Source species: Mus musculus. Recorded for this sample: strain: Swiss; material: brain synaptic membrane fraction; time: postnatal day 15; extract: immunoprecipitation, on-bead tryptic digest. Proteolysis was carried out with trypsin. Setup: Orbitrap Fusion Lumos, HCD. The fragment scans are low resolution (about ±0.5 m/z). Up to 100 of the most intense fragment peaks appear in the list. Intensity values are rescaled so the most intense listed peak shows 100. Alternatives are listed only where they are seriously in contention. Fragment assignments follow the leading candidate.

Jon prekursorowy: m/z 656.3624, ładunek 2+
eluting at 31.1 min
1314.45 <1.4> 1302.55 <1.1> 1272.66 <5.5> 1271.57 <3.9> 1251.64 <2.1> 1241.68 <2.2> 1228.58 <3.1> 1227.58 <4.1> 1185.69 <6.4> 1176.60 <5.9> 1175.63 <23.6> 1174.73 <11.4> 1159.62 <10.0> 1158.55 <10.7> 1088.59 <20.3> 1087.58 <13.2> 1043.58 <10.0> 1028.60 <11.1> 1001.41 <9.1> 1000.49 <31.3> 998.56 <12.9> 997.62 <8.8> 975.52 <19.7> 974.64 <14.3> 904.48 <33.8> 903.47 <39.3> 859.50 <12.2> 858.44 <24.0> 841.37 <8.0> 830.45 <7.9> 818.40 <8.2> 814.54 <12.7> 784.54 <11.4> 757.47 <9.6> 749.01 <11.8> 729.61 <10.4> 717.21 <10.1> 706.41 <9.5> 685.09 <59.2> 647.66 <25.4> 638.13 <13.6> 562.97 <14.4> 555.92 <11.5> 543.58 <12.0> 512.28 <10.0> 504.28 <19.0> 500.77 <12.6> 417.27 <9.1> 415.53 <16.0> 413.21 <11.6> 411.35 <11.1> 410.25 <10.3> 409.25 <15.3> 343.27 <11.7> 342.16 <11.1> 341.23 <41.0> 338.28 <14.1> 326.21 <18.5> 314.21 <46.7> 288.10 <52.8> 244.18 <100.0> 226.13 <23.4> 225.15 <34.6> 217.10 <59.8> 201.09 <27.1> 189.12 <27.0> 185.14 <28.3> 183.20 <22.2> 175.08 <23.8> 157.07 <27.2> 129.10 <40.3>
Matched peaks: 175.08 is y1 +R, 903.47 is y8, 974.64 is y9 +A, 1087.58 is y10 +L, 1174.73 is y11 +S, 225.15 is b2 +HS, 338.28 is b3 +L, 409.25 is b4 +A, 818.40 is b8, 157.07 is y1-H2O, 647.66 is precursor-H2O^2
Candidate sequences:
1. HSLAPNVVAFTR (90%)
PTMs: none
Formula: C59H94N18O16
Theoretical neutral mass: 1310.7095 Da
Mass error: +0.6 ppm
Backbone bonds with an ion: 6 of 11
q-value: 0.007
Protein match: Ras-specific guanine nucleotide-releasing factor RalGPS1 (Ralgps1, A2AR50)
Position in protein: 85-96
Protein's organism: Mus musculus
Neutral mass: 1310.710 Da